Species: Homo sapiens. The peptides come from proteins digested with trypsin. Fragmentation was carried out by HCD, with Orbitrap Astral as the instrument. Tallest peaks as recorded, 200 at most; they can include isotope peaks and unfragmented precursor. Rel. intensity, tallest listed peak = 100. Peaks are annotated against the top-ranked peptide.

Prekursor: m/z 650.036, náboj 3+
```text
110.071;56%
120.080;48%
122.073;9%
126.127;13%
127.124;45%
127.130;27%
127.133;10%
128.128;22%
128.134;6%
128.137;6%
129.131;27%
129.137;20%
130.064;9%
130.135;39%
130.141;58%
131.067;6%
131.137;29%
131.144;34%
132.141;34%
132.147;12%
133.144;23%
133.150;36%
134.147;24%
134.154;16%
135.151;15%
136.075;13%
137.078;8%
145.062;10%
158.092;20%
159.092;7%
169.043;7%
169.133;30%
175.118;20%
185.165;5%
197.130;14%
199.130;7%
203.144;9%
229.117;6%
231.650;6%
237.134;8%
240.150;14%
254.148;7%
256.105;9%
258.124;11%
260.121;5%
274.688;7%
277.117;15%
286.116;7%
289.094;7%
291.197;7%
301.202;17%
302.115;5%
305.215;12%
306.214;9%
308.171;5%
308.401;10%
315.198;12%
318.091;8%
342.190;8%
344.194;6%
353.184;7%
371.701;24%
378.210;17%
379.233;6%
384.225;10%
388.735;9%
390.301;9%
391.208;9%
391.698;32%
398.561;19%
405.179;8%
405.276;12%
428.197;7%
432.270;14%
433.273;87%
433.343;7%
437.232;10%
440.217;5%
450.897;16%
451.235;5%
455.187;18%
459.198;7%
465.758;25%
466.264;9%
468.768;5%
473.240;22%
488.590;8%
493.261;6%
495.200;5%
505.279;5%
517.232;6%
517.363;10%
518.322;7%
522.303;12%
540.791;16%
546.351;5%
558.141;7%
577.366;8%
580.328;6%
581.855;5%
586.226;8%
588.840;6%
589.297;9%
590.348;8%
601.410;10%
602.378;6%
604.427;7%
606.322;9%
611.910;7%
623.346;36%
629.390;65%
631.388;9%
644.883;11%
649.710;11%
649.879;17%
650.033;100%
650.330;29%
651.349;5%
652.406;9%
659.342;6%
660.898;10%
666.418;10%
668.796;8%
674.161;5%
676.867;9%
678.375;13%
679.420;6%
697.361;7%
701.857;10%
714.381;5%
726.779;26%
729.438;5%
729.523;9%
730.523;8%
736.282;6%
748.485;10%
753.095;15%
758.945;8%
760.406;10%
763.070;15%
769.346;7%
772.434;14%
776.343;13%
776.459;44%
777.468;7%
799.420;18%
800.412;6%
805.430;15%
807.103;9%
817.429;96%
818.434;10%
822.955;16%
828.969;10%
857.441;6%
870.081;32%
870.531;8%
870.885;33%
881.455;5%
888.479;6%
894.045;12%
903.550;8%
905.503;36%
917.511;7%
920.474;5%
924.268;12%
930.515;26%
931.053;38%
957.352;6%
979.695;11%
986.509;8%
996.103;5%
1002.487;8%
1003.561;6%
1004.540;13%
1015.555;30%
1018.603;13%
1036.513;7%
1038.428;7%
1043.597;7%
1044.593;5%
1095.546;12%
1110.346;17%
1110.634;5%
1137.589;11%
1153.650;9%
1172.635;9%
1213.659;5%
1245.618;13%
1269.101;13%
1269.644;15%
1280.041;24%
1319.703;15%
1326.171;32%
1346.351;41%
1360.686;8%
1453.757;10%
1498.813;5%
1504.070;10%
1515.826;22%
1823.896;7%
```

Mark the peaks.
- y1 +R, 175.118
- y4 +YAI, 522.303
- y5 +T, 623.346
- y6 +H, 760.406
- y7 +G, 817.429
- y8 +L, 930.515
- y8(2+), 465.758
- y9 +L, 1043.597
- y10 +E, 1172.635
- y11 +F, 1319.703
- y13 +PV, 1515.826
- b1 +[TMTpro]-Q, 433.273
- b3 +PV, 629.390
- b4 +F, 776.459
- b5 +E, 905.503
- y1-NH3, 158.092
- y4-NH3, 505.279
- y5-NH3, 606.322
- y6-H2O(2+), 371.701
- y7-H2O, 799.420
- y7-NH3, 800.412
- y13-NH3, 1498.813
- b5-NH3, 888.479
- a1, 405.276
- precursor(3+), 650.033
- int(FE), 277.117
- int(LGH), 308.171
- int(PVF), 344.194
- int(GHTY), 459.198
- int(PVFE), 473.240
- imm H, 110.071
- imm F, 120.080
- imm Y, 136.075
- intact tag, 305.215
- reporter, 126.127
- reporter, 127.124
- reporter, 127.130
- reporter, 127.133
- reporter, 128.128
- reporter, 128.134
- reporter, 128.137
- reporter, 129.131
- reporter, 129.137
- reporter, 130.135
- reporter, 130.141
- reporter, 131.137
- reporter, 131.144
- reporter, 132.141
- reporter, 132.147
- reporter, 133.144
- reporter, 133.150
- reporter, 134.147
- reporter, 134.154
- reporter, 135.151
- y8(2+) isotope, 466.264
- b4 isotope, 777.468
- y7 isotope, 818.434
- y9 isotope, 1044.593

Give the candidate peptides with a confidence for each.
[TMTpro]-QPVFELLGHTYAIR [0.99]

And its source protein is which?
Peroxisomal targeting signal 2 receptor (PEX7, O00628), residues 233 to 246.

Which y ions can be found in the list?
y1, y4, y5, y6, y7, y8, y9, y10, y11 and y13.

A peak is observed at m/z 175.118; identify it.
m/z 175.118 is assigned as y1, that is, the last residue (R), charge 1+.

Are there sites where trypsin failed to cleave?
The peptide contains none.